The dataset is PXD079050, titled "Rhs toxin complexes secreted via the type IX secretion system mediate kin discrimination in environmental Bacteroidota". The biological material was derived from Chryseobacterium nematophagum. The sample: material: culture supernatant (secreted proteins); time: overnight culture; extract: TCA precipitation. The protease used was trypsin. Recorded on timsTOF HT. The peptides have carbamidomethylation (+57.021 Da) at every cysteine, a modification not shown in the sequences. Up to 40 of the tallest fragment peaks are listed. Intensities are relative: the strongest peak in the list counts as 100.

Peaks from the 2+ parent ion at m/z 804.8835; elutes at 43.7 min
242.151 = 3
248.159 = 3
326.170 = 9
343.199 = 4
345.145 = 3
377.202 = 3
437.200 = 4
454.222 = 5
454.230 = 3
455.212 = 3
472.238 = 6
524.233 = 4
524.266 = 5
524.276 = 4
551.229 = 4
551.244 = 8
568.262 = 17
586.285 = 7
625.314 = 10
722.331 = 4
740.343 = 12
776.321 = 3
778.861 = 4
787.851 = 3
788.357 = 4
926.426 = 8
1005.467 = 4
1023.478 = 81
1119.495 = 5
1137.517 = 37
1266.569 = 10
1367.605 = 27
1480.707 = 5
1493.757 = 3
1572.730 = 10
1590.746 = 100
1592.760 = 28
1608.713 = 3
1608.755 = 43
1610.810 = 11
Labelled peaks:
248.159: y2 +TK
377.202: y3 +E
524.276: y4 +F
625.314: y5 +T
740.343: y6 +D
926.426: y7 +W
1023.478: y8 +P
1137.517: y9 +N
1266.569: y10 +E
1367.605: y11 +T
1480.707: y12 +L
242.151: b2 +QL
343.199: b3 +T
472.238: b4 +E
586.285: b5 +N
722.331: y6-H2O
1005.467: y8-H2O
1119.495: y9-H2O
326.170: b3-NH3
454.230: b4-H2O
455.212: b4-NH3
568.262: b5-H2O
1608.755: precursor
776.321: internal-PWDTFE
Leading candidate: QLTENPWDTFETK - 0.99
Modifications: none; Monoisotopic mass: 1607.7468 Da; Precursor mass error: +3.5 ppm; Explained intensity: 61%; Source protein: Small ribosomal subunit protein bS1 (D1631_12990, A0A3M7L991); Organism: Chryseobacterium nematophagum; Precursor neutral mass: 1607.752 Da; Order not shown by the fragments: T12-K13